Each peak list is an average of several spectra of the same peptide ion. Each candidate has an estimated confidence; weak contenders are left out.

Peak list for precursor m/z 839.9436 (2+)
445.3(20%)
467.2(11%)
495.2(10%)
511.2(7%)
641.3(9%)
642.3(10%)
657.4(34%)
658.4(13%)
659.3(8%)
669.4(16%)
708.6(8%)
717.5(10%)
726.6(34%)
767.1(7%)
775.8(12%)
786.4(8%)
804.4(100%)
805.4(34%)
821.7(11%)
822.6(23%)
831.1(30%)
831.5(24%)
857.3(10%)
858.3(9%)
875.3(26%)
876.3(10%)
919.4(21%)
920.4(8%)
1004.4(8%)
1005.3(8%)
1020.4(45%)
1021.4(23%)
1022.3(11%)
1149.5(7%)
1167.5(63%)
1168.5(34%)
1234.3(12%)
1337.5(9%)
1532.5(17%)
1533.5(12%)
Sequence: AGVNGLFTDFPDKAVK
Confidence: 0.99
Mods: none | Theoretical neutral mass: 1677.8726 Da | Matched intensity: 84% | Organism: Escherichia coli
Fragment ions: 445.3 y4, 657.4 y6 +PD, 804.4 y7 +F, 919.4 y8 +D, 1020.4 y9 +T, 511.2 y9(2+), 1167.5 y10 +F, 1337.5 y12 +GL, 669.4 y12(2+), 726.6 y13(2+) +N, 775.8 y14(2+) +V, 875.3 b9, 1234.3 b12 +FPD, 1532.5 b15 +KAV, 786.4 y7-H2O, 1149.5 y10-H2O, 495.2 b6-NH3, 641.3 b7-H2O, 642.3 b7-NH3, 857.3 b9-H2O, 1004.4 b10-H2O, 717.5 b14(2+) or y13-H2O(2+), 831.1 prec-H2O(2+), 658.4 y6 isotope, 805.4 y7 isotope, 876.3 b9 isotope, 920.4 y8 isotope, 1021.4 y9 isotope, 1168.5 y10 isotope, 1533.5 b15 isotope

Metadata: The origin of the sample is Escherichia coli. Peptide fragmentation: CID. MS2 resolution: low (0.5 m/z tolerance).